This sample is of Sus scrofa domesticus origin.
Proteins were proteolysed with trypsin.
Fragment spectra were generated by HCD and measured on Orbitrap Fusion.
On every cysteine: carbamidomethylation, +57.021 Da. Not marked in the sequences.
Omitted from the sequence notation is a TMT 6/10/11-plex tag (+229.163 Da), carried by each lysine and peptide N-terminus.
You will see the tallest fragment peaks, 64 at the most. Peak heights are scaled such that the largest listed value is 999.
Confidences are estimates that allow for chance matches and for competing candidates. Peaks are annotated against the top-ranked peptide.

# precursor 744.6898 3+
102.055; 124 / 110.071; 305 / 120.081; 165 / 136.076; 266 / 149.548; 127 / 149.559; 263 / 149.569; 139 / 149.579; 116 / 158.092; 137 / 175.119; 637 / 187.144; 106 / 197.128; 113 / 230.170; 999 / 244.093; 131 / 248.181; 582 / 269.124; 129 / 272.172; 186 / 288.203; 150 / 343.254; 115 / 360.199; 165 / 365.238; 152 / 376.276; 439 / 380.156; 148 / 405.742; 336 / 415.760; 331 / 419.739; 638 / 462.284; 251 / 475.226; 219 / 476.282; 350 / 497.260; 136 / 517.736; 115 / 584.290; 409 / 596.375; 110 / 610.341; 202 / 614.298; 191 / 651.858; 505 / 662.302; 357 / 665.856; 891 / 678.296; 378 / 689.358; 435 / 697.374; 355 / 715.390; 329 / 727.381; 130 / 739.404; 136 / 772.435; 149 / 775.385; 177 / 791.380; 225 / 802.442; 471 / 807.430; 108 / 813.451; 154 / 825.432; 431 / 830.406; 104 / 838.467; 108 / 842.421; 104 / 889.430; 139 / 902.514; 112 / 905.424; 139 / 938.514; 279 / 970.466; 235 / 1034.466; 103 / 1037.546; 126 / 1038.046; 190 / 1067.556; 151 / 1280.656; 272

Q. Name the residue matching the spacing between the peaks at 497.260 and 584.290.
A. Between the peaks lies a gap of 87.030, matching serine (S), for which the residue mass is 87.032.

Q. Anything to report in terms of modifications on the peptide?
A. Yes, it has oxidation on M1.

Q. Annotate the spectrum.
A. y1+ 175.119; y3+ 360.199; y4+ 497.260; y5+ 584.290; y6+ 697.374; y7+ 825.432; y8+ 938.514; y9+ 1067.556; b4+ 678.296; b5+ 791.380; b6+ 905.424; b7+ 1034.466; y1-NH3+ 158.092; b4-CH4SO+ 614.298; b5-CH4SO+ 727.381; b7-CH4SO+ 970.466; imm E 102.055; imm H 110.071; cleaved tag 230.170

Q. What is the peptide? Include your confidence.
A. M(ox)EGDLNEMEIQLSHANR (98%)